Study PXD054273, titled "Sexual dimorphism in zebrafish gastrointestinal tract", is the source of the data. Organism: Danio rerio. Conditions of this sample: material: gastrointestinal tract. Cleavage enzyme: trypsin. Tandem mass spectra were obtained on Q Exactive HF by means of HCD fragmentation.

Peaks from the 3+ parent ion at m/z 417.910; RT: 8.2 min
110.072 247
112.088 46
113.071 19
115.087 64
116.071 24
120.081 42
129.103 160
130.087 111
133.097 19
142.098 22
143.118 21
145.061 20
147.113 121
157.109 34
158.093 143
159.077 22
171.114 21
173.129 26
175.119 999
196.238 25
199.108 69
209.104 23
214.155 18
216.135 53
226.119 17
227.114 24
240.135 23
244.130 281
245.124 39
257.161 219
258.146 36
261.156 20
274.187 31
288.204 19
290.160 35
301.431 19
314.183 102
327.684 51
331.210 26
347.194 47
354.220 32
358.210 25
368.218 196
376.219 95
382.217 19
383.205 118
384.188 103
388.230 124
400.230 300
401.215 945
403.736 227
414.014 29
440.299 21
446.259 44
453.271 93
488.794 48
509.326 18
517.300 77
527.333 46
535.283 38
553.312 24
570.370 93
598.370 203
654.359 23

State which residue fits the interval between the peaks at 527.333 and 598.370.
It works out to 71.037, which fits alanine (A) (residue mass 71.037).

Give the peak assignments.
147.113: y1
347.194: y3
446.259: y4
517.300: y5
654.359: y6
327.684: y6^2
440.299: b4
527.333: b5
598.370: b6
368.218: b7^2
403.736: b8^2
453.271: b9^2
488.794: b10^2
553.312: b11^2
129.103: y1-H2O
130.087: y1-NH3
258.146: y2-H2O
509.326: b5-H2O
110.072: H immonium
112.088: R-NH3 immonium

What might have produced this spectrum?
RLVASAHAVAEK (prob. 99%)

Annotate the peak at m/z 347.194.
m/z: 347.194 | Ion: y3 | Description: the last 3 residues (AEK), charge 1+